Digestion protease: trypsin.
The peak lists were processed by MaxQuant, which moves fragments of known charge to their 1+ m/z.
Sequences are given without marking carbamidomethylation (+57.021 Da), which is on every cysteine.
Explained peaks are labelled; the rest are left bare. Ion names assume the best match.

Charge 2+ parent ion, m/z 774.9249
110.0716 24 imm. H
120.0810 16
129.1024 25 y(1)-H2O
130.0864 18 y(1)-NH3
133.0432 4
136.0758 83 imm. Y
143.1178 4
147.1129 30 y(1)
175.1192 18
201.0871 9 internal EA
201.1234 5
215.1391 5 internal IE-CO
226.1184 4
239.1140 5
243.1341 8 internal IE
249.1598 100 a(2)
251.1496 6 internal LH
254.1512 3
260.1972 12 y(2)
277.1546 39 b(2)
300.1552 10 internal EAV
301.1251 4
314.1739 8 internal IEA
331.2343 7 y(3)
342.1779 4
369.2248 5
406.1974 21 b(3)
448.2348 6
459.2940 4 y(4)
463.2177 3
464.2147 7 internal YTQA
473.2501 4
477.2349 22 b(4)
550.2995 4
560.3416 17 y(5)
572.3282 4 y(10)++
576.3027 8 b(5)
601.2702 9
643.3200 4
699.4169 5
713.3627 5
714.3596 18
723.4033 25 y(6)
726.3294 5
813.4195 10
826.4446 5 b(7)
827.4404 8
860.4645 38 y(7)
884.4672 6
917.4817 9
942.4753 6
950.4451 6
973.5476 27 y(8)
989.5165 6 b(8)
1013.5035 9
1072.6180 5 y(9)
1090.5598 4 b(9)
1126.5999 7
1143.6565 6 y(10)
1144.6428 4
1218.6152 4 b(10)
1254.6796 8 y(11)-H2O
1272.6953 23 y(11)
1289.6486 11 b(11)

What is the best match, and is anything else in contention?
#1 YIEAVLHYTQAIK (confidence 99%)

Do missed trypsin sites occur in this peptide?
None were missed.

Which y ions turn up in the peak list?
y1, y2, y3, y4, y5, y6, y7, y8, y9, y10 and y11.